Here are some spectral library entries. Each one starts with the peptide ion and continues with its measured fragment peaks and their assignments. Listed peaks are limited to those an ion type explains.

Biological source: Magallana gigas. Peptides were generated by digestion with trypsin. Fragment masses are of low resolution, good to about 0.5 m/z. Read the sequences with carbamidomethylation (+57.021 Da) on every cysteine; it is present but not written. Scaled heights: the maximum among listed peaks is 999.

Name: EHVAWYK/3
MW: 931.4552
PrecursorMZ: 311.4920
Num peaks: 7
147.1 53 y1
248.8 88 y3^2
303.3 667 b5-H2O^2
305.4 999 precursor-H2O^3
437.2 29 b4
496.3 87 y3
497.3 18 y3 13C
Match probability: 0.95

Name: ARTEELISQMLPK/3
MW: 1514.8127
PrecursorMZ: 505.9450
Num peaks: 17
244.2 253 y2
352.3 87 y6^2
357.4 87 y3
407.3 334 b7^2
408.7 138 y7^2
450.9 85 b8^2
488.3 159 y4
489.3 55 y4 13C
580.4 355 b10^2
587.3 56 b5
616.4 92 y5
636.9 999 b11^2
700.4 234 b6
701.5 52 b6 13C
703.4 362 y6
704.4 77 y6 13C
813.4 63 b7
Match probability: 0.99